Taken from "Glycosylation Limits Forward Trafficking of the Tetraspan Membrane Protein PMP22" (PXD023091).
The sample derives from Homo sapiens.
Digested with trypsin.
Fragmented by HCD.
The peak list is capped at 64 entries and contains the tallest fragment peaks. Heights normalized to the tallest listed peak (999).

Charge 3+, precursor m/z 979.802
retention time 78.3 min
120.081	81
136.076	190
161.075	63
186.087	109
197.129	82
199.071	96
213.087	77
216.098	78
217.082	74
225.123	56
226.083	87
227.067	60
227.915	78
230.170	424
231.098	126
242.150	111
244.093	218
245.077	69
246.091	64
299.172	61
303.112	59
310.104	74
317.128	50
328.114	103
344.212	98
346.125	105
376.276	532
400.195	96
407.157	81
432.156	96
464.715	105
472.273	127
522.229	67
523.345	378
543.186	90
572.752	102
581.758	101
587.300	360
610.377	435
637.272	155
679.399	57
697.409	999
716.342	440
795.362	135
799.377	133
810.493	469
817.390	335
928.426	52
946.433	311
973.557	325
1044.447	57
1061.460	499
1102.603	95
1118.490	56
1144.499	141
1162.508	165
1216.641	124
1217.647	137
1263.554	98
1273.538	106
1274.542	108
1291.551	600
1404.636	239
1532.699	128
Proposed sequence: (tmt)-NQDETEDTELQGMNEYLSSFK(tmt) with an M+1 precursor, probability 0.90
Modifications: a TMT 6/10/11-plex tag on the N-terminus and a TMT 6/10/11-plex tag on K21
Chemical formula: C119[13C]8H196N28[15N]2O47S
Share of listed intensity explained: 87%
Measured neutral mass: 2936.384 Da (M+1 peak)
Order taken from the database: G12-M13
Fragment assignments: F immonium = 120.081 | Y immonium = 136.076 | int QG = 186.087 | int DT-H2O = 199.071 | int ET-H2O = 213.087 | int QD-CO = 216.098 | int DT = 217.082 | int DE-H2O = 227.067 | tag ion = 230.170 | int ET = 231.098 | int LQ = 242.150 | int QD = 244.093 | int DE = 245.077 | int MN = 246.091 | int LQG = 299.172 | int GMN = 303.112 | int QGM = 317.128 | int DET-H2O = 328.114 | b1 = 344.212 | int DET = 346.125 | y1 = 376.276 | int NEY = 407.157 | int GMNE = 432.156 | b2 = 472.273 | y2 = 523.345 | b3 = 587.300 | y3 = 610.377 | y4-H2O = 679.399 | y4 = 697.409 | b4 = 716.342 | b5-H2O = 799.377 | y5 = 810.493 | b5 = 817.390 | b6-H2O = 928.426 | b6 = 946.433 | y6 = 973.557 | b7 = 1061.460 | y7 = 1102.603 | b8-H2O = 1144.499 | b8 = 1162.508 | y8 = 1216.641 | y8 M+1 = 1217.647 | a9 = 1263.554 | b9-H2O = 1273.538 | b9-H2O M+1 = 1274.542 | b9 = 1291.551 | b10 = 1404.636 | b11 = 1532.699